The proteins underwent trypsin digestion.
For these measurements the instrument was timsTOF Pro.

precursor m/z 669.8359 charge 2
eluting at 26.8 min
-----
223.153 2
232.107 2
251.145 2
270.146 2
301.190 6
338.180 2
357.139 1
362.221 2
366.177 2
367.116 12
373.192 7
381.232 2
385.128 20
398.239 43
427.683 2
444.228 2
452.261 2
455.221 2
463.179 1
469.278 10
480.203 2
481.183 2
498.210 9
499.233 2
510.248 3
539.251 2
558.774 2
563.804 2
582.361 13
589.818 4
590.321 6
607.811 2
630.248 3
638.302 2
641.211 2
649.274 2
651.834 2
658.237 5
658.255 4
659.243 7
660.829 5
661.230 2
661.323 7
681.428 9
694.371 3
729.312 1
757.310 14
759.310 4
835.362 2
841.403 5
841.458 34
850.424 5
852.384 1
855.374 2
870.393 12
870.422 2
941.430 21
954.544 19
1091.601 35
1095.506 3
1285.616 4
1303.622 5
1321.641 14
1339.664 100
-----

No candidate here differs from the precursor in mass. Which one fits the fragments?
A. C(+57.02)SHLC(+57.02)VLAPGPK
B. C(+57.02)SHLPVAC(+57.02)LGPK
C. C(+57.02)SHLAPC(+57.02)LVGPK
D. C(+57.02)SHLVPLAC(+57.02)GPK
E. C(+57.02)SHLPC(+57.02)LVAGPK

A - C(+57.02)SHLC(+57.02)VLAPGPK. Ion types: b and y; matched: 16 for A, 8 for B, 8 for C, 8 for D and 8 for E.

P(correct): 0.99
Fragment matches: y3 = 301.190, int(SHL) = 338.180, b3-18 = 367.116, int(LC(+57.02)V) = 373.192, b3 = 385.128, y4 = 398.239, int(C(+57.02)VLA) = 444.228, y5 = 469.278, b4-18 = 480.203, b4 = 498.210, int(HLC(+57.02)V) = 510.248, b10-18(2+) = 539.251, y6 = 582.361, y11(2+) = 589.818, a5 = 630.248, b5 = 658.237, p-18(2+) = 660.829, p-17(2+) = 661.323, y7 = 681.428, a6 = 729.312, b6 = 757.310, y8 = 841.458, b7-18 = 852.384, b7 = 870.393, b8 = 941.430, y9 = 954.544, y10 = 1091.601, b10 = 1095.506